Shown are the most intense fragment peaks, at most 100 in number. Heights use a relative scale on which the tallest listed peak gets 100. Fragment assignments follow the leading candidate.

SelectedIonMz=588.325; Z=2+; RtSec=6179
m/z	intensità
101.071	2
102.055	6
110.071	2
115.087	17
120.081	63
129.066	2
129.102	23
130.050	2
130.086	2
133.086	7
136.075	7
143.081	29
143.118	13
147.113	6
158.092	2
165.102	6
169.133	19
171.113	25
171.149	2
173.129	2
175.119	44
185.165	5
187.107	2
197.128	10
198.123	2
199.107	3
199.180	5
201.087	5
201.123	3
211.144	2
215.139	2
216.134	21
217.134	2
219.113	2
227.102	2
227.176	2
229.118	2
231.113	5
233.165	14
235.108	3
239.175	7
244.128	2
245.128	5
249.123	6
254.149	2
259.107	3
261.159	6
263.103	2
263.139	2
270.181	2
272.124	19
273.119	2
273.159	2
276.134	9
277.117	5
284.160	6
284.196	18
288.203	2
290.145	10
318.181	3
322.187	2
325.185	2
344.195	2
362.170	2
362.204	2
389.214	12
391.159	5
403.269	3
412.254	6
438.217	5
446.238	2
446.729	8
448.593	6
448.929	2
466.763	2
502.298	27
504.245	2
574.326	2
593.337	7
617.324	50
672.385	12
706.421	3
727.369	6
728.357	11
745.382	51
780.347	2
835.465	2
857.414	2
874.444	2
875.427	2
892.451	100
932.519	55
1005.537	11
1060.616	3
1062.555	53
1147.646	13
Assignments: 101.071 Q immonium; 120.081 F immonium; 143.118 a2; 158.092 y1-17; 171.113 b2; 175.119 y1; 201.123 internal DL-28; 229.118 internal DL; 233.165 internal IF-28; 261.159 internal IF; 273.119 y2-17; 276.134 internal FQ; 284.196 b3; 290.145 y2; 318.181 internal GIF; 389.214 y3; 391.159 internal FQD; 438.217 y7-17^2+; 446.238 internal GIFQ; 446.729 y7^2+; 502.298 y4; 504.245 internal IFQD; 617.324 y5; 727.369 y6-18; 728.357 y6-17; 745.382 y6; 874.444 y7-18; 875.427 y7-17; 892.451 y7; 1005.537 y8; 1062.555 y9
Candidate: IGIFQDLVDR
Confidence in the match: confident, 99%
Chemical formula: C53H86N14O16
Theoretical neutral mass: 1174.6346 Da
Cleavages seen: 9 of 9
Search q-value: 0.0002
Observed mass: 1174.635 Da
Stretches of unproven order: none

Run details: Peptides were generated by digestion with trypsin. Acquired on Q Exactive HF.